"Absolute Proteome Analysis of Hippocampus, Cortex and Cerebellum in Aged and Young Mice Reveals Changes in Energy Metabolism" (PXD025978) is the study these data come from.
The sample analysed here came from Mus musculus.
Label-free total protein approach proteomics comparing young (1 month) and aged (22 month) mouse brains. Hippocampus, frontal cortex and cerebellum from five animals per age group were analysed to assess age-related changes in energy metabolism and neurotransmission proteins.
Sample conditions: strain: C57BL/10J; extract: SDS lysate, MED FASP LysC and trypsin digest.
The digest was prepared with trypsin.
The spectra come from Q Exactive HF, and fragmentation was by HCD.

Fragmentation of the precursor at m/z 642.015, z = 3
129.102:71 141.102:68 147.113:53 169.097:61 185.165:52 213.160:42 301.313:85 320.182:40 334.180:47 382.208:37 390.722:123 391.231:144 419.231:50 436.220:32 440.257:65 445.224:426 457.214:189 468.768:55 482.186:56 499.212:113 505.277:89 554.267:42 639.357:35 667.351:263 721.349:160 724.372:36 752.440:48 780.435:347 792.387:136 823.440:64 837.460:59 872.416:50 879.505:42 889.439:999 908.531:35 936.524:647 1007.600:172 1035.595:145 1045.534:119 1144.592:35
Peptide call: ARNDPLLVGVPASENPFK
Posterior probability: 0.99
Runners-up: none
Formula: C86H138N24O26 | Calculated monoisotopic mass: 1923.0214 Da | Explained intensity: 93% | Backbone bonds with an ion: 12 of 17 | Taxon: Mus musculus | Precursor neutral mass: 1923.023 Da | Termini: one end was not made by the enzyme | Order not shown by the fragments: A1-D4, S13-E14, P16-F17
What each peak is: 129.102 = y1-H2O; 141.102 = int PA-CO; 147.113 = y1; 169.097 = int PA; 185.165 = int LV-CO; 213.160 = int LV; 334.180 = b6^2+; 382.208 = b7-NH3^2+; 390.722 = b7^2+; 391.231 = y3; 436.220 = y8-H2O^2+; 440.257 = b8^2+; 445.224 = y8^2+; 457.214 = b4; 468.768 = b9^2+; 499.212 = int PASEN; 505.277 = y4; 554.267 = b5; 639.357 = a6; 667.351 = b6; 721.349 = y6; 752.440 = a7; 780.435 = b7; 792.387 = y7; 872.416 = y8-NH3; 879.505 = b8; 889.439 = y8; 908.531 = a9; 936.524 = b9; 1007.600 = a10; 1035.595 = b10; 1045.534 = y10; 1144.592 = y11